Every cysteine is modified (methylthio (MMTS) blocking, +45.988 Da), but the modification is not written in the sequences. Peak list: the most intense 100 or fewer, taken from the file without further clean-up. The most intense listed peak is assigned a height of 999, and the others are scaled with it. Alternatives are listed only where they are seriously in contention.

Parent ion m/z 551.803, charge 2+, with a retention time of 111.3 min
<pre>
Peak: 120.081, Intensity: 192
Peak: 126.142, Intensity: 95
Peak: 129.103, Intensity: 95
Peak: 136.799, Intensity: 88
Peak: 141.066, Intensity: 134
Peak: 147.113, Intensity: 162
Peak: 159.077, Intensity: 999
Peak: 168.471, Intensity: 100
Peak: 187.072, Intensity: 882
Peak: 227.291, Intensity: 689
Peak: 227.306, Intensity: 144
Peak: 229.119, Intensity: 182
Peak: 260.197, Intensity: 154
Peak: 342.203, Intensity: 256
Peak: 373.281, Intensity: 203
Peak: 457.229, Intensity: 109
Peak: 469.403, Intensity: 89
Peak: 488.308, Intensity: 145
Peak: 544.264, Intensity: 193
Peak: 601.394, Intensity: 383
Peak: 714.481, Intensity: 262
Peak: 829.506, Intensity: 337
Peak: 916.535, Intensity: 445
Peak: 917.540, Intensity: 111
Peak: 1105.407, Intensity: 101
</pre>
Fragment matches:
- y1-H2O, 129.103
- y1, 147.113
- a2, 159.077
- b2, 187.072
- int. DI, 229.119
- y2, 260.197
- int. DIL, 342.203
- y3, 373.281
- int. DILD, 457.229
- y4, 488.308
- y5, 601.394
- y6, 714.481
- y7, 829.506
- y8, 916.535
- y8 isotope, 917.540
Leading candidate: DASDILDILK
ID confidence: confident
Modifications: none
Elemental formula: C48H83N11O18
Monoisotopic mass: 1101.5918 Da
Share of listed intensity explained: 72%

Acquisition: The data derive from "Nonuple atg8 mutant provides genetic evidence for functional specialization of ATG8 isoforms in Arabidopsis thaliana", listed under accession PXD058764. Source species: Arabidopsis thaliana. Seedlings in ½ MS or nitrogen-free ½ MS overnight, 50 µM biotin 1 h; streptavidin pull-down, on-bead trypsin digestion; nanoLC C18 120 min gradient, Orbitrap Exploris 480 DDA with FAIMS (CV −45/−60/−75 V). The sample: strain: Col-0; material: seedlings, 7-day-old; extract: streptavidin pull-down of biotinylated proteins, on-bead trypsin digest. Proteins were digested with trypsin. These are HCD spectra acquired on Orbitrap Exploris 480.